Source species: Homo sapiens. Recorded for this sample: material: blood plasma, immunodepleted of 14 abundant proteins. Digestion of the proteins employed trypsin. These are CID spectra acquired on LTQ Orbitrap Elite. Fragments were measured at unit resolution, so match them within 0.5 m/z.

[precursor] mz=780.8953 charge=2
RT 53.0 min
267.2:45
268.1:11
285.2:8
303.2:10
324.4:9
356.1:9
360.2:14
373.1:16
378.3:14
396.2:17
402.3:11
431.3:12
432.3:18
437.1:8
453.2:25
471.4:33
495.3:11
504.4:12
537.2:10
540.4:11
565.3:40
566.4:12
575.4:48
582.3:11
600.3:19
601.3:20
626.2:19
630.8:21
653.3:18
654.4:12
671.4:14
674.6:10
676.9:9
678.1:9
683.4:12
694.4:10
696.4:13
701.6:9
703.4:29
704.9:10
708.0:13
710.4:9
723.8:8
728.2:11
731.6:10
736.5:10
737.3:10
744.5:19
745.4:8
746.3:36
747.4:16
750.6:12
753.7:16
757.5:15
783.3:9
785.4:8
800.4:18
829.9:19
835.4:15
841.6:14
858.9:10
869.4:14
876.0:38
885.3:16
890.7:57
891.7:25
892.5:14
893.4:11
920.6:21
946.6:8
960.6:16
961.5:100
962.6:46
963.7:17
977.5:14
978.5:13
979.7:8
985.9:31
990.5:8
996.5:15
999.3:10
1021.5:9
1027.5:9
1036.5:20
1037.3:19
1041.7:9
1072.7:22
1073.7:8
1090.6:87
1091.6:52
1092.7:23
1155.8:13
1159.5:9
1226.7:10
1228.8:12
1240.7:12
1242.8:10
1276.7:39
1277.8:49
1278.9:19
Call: (+27.99)-QKWEAEPVYVQR (confidence 75%); or QK(+27.99)WEAEPVYVQR (confidence 10%)
The doubt is over which residue is modified.
Protein: Zinc-alpha-2-glycoprotein (AZGP1, P25311); Protein positions: 166-177; Taxon: Homo sapiens; Precursor neutral mass: 1559.776 Da
Explained peaks for the leading candidate: y2 (303.2); y3 (402.3); y4 (565.3); y7 (890.7); y8 (961.5); y9 (1090.6); y10 (1276.7); b2 (285.2); b3 (471.4); b4 (600.3); b5 (671.4); b6 (800.4); b8 (996.5); b9 (1159.5); b2-18 (267.2); b3-18 (453.2); b4-18 (582.3); b5-18 (653.3); b6-17 (783.3); b10-18 (1240.7); y4 isotope (566.4); y7 isotope (891.7); y8 isotope (962.6); y9 isotope (1091.6)